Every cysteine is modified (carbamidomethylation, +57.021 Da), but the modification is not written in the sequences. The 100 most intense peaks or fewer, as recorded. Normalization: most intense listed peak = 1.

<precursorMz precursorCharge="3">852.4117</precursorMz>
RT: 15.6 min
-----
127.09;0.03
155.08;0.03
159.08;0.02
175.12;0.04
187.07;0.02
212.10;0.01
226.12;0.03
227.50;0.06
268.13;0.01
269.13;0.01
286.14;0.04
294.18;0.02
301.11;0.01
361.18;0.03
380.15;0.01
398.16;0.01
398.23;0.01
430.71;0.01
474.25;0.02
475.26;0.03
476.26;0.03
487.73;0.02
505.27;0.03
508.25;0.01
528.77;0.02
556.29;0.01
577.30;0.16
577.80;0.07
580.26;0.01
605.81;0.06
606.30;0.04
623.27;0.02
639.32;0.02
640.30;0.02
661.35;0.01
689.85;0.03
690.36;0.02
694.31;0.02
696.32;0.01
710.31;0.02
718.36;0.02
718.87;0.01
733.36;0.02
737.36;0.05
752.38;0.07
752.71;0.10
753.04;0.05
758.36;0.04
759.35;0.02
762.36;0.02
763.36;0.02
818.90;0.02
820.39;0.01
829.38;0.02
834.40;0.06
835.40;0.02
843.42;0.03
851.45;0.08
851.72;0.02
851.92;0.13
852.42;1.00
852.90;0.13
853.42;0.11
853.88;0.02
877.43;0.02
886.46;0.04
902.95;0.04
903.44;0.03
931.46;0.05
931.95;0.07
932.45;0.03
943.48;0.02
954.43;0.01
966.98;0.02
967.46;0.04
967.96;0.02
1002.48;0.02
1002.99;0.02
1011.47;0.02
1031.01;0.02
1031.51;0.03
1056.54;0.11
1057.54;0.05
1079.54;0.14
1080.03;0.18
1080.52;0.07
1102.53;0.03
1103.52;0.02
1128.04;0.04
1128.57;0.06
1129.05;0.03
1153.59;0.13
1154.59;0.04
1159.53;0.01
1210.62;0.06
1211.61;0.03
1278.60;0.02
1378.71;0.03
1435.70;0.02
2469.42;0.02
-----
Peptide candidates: no reliable match

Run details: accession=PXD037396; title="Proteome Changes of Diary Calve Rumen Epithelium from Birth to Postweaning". The sample was prepared from Bos taurus. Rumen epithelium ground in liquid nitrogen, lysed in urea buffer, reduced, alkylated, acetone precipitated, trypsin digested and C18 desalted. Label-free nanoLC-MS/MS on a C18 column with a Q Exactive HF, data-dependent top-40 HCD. Sample details: strain: Holstein; material: rumen epithelium. Digestion enzyme: trypsin. Peptides were fragmented with HCD and the spectra were recorded on Q Exactive HF.